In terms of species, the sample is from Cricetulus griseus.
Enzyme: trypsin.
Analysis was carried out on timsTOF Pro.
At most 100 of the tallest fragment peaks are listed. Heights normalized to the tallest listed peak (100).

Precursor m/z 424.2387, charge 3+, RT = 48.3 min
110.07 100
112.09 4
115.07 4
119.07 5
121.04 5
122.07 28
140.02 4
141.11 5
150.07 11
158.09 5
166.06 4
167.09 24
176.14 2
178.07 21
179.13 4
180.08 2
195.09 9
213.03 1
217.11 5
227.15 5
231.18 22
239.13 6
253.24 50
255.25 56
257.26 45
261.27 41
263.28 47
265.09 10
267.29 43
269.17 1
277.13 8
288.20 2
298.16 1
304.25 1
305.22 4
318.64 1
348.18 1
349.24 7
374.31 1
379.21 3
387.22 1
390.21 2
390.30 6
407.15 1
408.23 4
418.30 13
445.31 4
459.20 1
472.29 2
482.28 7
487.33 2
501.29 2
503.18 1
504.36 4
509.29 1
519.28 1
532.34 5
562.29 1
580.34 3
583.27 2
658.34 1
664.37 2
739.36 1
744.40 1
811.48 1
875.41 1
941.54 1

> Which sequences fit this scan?
1) (tmtpro)-LNC(cam)PGHLR [good]

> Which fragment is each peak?
110.07 (imm(H)) | 112.09 (imm(R-NH3)) | 158.09 (y1-NH3) | 288.20 (y2) | 305.22 (tag ion) | 390.30 (a1) | 408.23 (y3-NH3) | 418.30 (b1) | 482.28 (y4) | 532.34 (b2) | 664.37 (a3) | 739.36 (y6)

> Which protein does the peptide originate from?
separase (Espl1, A0A9J7F916), residues 65 to 72; number of other genes with the same peptide: 1.

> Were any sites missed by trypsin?
No missed cleavages.

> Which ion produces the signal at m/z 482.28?
m/z 482.28, ion y4, the last 4 residues (GHLR), charge 1+.

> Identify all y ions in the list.
y2, y4 and y6.